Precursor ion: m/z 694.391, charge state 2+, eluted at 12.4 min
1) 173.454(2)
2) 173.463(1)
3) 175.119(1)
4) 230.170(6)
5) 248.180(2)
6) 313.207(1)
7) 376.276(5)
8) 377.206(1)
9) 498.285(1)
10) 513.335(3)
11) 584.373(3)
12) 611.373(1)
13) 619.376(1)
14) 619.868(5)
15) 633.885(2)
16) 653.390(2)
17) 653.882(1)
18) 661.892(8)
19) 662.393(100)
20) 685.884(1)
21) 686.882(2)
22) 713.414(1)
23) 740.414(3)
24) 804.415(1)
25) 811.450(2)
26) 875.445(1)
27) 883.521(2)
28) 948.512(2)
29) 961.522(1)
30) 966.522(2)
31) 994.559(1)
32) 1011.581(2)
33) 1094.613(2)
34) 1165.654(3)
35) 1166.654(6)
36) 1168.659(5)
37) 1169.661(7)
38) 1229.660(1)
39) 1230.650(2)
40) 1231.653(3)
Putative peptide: (+229.16)-M(+15.99)QGLEAHK(+229.16)
Confidence: 90%
Runners-up: nothing close
Formula: C54[13C]8H104N14[15N]2O17S | Source protein: Tricarboxylate transport protein, mitochondrial (SLC25A1, P53007) | Residues: 248-255 | Measured neutral mass: 1386.767 Da
Matched peaks:
1) 173.454(2) <?>
2) 173.463(1) <?>
3) 175.119(1) <?>
4) 230.170(6) <cleaved tag>
5) 248.180(2) <?>
6) 313.207(1) <?>
7) 376.276(5) <y1>
8) 377.206(1) <b1>
9) 498.285(1) <b3-CH4SO>
10) 513.335(3) <y2>
11) 584.373(3) <y3>
12) 611.373(1) <b4-CH4SO>
13) 619.376(1) <?>
14) 619.868(5) <?>
15) 633.885(2) <?>
16) 653.390(2) <?>
17) 653.882(1) <?>
18) 661.892(8) <?>
19) 662.393(100) <p-CH4SO++>
20) 685.884(1) <p-NH3++>
21) 686.882(2) <?>
22) 713.414(1) <y4>
23) 740.414(3) <b5-CH4SO>
24) 804.415(1) <b5>
25) 811.450(2) <b6-CH4SO>
26) 875.445(1) <b6>
27) 883.521(2) <y6>
28) 948.512(2) <b7-CH4SO>
29) 961.522(1) <?>
30) 966.522(2) <?>
31) 994.559(1) <y7-NH3>
32) 1011.581(2) <y7>
33) 1094.613(2) <?>
34) 1165.654(3) <?>
35) 1166.654(6) <?>
36) 1168.659(5) <?>
37) 1169.661(7) <?>
38) 1229.660(1) <?>
39) 1230.650(2) <?>
40) 1231.653(3) <?>

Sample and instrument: The sample under study is from Homo sapiens. The sample: material: sperm from semen; clinical group: normal. Digestion of the proteins employed trypsin. Instrument = Orbitrap Fusion; fragmentation = HCD.